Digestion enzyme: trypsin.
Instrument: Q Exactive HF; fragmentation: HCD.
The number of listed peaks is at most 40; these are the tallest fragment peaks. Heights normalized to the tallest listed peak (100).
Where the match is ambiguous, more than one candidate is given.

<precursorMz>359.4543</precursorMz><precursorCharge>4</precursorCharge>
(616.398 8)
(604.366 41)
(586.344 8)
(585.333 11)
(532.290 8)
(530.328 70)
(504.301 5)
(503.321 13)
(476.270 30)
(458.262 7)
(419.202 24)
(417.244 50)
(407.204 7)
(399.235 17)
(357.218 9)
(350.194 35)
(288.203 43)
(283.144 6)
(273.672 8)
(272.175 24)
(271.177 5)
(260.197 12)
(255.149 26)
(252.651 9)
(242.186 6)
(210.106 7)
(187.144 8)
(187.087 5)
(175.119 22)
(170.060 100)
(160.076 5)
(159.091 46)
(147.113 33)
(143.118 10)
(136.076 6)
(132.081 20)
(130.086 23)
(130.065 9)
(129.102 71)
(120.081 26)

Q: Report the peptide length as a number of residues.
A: The peptide is 12 residues long.

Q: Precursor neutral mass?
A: Neutral mass = 4 × (m/z − 1.00728) = 1433.788 Da.

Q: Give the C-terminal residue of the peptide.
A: Lysine (K).

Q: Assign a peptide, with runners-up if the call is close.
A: FRDLADTLDKIK
Reliability: high, 99%

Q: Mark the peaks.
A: imm F 120.081, y1-H2O+ 129.102, y1-NH3+ 130.086, y1+ 147.113, b3++ 210.106, y2-H2O+ 242.186, y2+ 260.197, b3+ 419.202, y4+ 503.321, b4+ 532.290, y5+ 616.398

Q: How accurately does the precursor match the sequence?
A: Against the calculated m/z of 359.4542, the error is +0.2 ppm.

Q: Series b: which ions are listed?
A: b3 and b4.

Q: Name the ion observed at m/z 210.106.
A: The ion observed at m/z 210.106 is b3++. It represents the first 3 residues (FRD), charge 2+.